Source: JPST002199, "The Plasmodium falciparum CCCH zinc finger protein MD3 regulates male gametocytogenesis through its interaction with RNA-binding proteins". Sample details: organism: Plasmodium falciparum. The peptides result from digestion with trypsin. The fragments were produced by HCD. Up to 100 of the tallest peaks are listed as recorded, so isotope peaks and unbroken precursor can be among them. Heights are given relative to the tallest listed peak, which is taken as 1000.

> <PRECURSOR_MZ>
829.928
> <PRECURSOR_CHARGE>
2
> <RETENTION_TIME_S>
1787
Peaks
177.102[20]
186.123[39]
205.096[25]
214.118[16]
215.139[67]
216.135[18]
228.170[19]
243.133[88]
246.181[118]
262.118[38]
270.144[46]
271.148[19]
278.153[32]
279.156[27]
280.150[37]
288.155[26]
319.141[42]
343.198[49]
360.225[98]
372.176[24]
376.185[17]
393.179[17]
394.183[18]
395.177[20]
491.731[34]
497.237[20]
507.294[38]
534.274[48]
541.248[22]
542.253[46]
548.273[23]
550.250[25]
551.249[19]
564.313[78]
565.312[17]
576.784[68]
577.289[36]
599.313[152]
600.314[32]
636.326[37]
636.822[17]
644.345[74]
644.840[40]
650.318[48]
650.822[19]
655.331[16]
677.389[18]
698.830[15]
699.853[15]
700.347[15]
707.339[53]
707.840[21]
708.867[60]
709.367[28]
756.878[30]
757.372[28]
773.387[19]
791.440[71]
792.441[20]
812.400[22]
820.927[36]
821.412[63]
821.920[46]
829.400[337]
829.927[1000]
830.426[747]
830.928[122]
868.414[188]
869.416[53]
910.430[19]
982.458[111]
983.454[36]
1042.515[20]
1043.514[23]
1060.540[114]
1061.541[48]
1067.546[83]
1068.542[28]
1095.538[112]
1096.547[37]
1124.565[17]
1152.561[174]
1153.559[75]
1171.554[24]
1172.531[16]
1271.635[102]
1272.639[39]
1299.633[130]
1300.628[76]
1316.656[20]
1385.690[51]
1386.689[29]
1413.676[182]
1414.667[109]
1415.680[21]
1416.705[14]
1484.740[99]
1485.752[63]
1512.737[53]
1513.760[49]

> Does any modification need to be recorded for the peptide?
No reportable modification.

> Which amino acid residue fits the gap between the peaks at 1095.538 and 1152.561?
Peak-to-peak difference 57.023; matches glycine (G), residue mass 57.021.

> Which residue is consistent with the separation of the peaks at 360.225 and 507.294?
Difference 147.069, in line with phenylalanine (F) (residue mass 147.068).

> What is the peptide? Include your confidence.
LEEARPGDNIGFNVK
Estimated confidence: very high

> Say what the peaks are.
y2 246.181 | y3 360.225 | y4 507.294 | y5 564.313 | y6 677.389 | y7 791.440 | y10 1060.540 | y12²⁺ 644.345 | y13 1416.705 | y13²⁺ 708.867 | y14²⁺ 773.387 | b2 243.133 | b3 372.176 | b5 599.313 | b8 868.414 | b9 982.458 | b9²⁺ 491.731 | b10 1095.538 | b10²⁺ 548.273 | b11 1152.561 | b11²⁺ 576.784 | b12 1299.633 | b12²⁺ 650.318 | b13 1413.676 | b13²⁺ 707.339 | b14 1512.737 | b14²⁺ 756.878 | y2-H2O 228.170 | y3-NH3 343.198 | y10-NH3 1043.514 | y13-H2O²⁺ 699.853 | y13-NH3²⁺ 700.347 | b13-NH3²⁺ 698.830 | a2 215.139 | a10 1067.546 | a11 1124.565 | a12 1271.635 | a14 1484.740 | p-H2O²⁺ 820.927 | p-NH3²⁺ 821.412 | p²⁺ 829.927 | internal GF-CO 177.102 | internal NV-CO 186.123 | internal GF 205.096 | internal NV 214.118 | internal FN 262.118 | internal GFN 319.141 | internal PGDNI 497.237 | y5+i 565.312 | b11²⁺+i 577.289 | b5+i 600.314 | b12²⁺+i 650.822 | b13²⁺+i 707.840 | y13²⁺+i 709.367 | y7+i 792.441 | p-NH3²⁺+i 821.920 | p²⁺+i 830.426 | p²⁺+2i 830.928 | b8+i 869.416 | b9+i 983.454 | y10+i 1061.541 | a10+i 1068.542 | b10+i 1096.547 | b11+i 1153.559 | a12+i 1272.639 | b12+i 1300.628 | b13+i 1414.667 | b13+2i 1415.680 | a14+i 1485.752